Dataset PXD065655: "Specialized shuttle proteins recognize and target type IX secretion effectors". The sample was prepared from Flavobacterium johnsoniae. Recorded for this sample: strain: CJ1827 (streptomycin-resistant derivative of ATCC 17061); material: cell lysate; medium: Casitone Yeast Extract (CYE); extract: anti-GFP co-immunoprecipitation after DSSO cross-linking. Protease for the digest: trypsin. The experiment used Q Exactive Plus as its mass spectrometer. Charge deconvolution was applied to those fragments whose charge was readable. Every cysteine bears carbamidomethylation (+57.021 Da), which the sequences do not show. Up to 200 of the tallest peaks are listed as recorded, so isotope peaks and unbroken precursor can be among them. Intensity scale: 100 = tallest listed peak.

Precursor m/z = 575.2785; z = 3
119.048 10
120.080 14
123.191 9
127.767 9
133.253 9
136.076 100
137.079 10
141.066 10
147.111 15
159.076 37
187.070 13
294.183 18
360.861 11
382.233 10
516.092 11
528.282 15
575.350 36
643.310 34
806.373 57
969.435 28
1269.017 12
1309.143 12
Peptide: GELAAEALYYDAYFK
Assignment confidence: high, 99%
Other candidates: none
Elemental formula: C82H114N16O25
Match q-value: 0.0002
Neutral mass: 1722.814 Da
Order taken from the database: G1-E2, L3-L8, A12-Y13
Matched peaks: 147.111 = y1, 294.183 = y2, 528.282 = y4, 643.310 = y5, 806.373 = y6, 969.435 = y7, 187.070 = b2, 159.076 = a2, 120.080 = Imm-F, 136.076 = Imm-Y, 137.079 = Imm-Y M+1